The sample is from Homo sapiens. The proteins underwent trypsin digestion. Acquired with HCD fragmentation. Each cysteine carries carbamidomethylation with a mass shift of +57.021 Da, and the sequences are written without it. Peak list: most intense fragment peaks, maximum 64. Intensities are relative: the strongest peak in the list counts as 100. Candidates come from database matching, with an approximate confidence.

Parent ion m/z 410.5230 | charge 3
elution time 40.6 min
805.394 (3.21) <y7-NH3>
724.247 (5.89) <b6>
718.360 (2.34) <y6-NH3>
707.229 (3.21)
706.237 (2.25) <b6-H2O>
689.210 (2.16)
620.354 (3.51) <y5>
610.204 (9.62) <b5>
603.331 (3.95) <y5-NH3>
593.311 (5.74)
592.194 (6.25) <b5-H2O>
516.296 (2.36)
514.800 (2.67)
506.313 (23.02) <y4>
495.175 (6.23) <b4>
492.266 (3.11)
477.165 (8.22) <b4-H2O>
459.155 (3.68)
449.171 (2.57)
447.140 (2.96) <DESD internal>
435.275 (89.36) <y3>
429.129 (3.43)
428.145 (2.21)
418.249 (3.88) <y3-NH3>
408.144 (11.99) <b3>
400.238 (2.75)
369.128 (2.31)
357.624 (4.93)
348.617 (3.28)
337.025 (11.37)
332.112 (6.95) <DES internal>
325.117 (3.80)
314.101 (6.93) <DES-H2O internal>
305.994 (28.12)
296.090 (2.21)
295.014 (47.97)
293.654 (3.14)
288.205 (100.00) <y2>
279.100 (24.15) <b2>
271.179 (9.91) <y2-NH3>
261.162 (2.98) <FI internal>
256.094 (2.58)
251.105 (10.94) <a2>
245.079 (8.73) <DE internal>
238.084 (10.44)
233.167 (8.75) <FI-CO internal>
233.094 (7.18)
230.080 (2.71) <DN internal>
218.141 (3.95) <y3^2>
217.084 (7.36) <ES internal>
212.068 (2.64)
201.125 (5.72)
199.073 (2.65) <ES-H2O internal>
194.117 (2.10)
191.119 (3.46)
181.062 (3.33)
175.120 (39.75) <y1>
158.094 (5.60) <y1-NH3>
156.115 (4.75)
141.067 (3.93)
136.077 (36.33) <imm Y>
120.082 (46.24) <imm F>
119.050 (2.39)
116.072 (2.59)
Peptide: YDESDNAFIR (0.99)
PTMs: none
Molecular formula: C53H76N14O20
Theoretical neutral mass: 1228.5360 Da
Error: +9.0 ppm
Matched intensity: 73%
Protein: Mitochondrial import inner membrane translocase subunit TIM44 (TIMM44, O43615)
Position in protein: 265-274
Organism: Homo sapiens
Residues the ladder does not order: Y1-D2